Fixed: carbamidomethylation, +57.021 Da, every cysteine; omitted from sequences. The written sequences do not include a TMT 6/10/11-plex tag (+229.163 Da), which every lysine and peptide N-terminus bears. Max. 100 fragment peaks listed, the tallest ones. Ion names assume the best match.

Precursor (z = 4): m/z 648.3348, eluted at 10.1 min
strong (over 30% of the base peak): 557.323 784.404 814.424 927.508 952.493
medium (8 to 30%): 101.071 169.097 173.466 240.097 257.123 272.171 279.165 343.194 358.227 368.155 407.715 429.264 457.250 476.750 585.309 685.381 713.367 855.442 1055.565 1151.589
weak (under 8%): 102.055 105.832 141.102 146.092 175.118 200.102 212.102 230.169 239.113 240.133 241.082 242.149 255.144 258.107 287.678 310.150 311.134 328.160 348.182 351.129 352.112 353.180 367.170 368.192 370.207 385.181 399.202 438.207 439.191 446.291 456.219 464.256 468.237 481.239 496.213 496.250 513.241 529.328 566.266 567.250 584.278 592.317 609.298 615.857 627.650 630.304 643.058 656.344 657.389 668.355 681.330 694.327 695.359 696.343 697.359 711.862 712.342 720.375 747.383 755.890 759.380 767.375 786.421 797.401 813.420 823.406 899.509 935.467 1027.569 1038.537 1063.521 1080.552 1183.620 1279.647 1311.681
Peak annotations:
- 175.12: y1
- 272.17: y2
- 457.25: y4
- 585.31: y5
- 713.37: y6
- 784.40: y7
- 855.44: y8
- 952.49: y9
- 476.75: y9^2
- 1080.55: y10
- 1151.59: y11
- 1279.65: y12
- 358.23: b1
- 429.26: b2
- 557.32: b3
- 685.38: b4
- 814.42: b5
- 927.51: b6
- 1055.57: b7
- 1183.62: b8
- 1311.68: b9
- 255.14: y2-NH3
- 696.34: y6-NH3
- 767.38: y7-NH3
- 935.47: y9-NH3
- 468.24: y9-NH3^2
- 1063.52: y10-NH3
- 668.36: b4-NH3
- 797.40: b5-NH3
- 1038.54: b7-NH3
- 529.33: a3
- 657.39: a4
- 899.51: a6
- 1027.57: a7
- 141.10: internal PA-CO
- 169.10: internal PA
- 200.10: internal AQ
- 240.10: internal QE-H2O
- 240.13: internal PAA
- 242.15: internal LQ
- 257.12: internal QQ
- 258.11: internal QE
- 328.16: internal AQQ
- 368.19: internal AQPA
- 370.21: internal LQQ
- 385.18: internal QQQ
- 456.22: internal QQQA
- 496.25: internal PAAQQ
- 513.24: internal QQQQ
- 101.07: imm Q
- 102.06: imm E
- 230.17: intact tag
Likeliest peptide: QAQQELQQQQAQPAAQQGQPR
Assignment confidence: very strong, 99%
Modifications: only the fixed ones; Elemental formula: C104[13C]4H177N36[15N]O37; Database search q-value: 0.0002; Protein: ATP-dependent RNA helicase DHH1 (CTHT_0018310, G0S2S5); Residues: 468-488; Observed mass: 2589.310 Da

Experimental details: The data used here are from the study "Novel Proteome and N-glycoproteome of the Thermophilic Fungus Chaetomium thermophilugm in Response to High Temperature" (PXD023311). Species sampled: Thermochaetoides thermophila. Experimental condition: strain: CGMCC 3.17990; material: mycelium; medium: CCM medium; time: 3 days growth; temperature: 30, 50 and 55 °C mixed in one TMT set; fraction: 10. The proteins were cleaved with trypsin. Precursors were fragmented using HCD; instrument: Q Exactive Plus.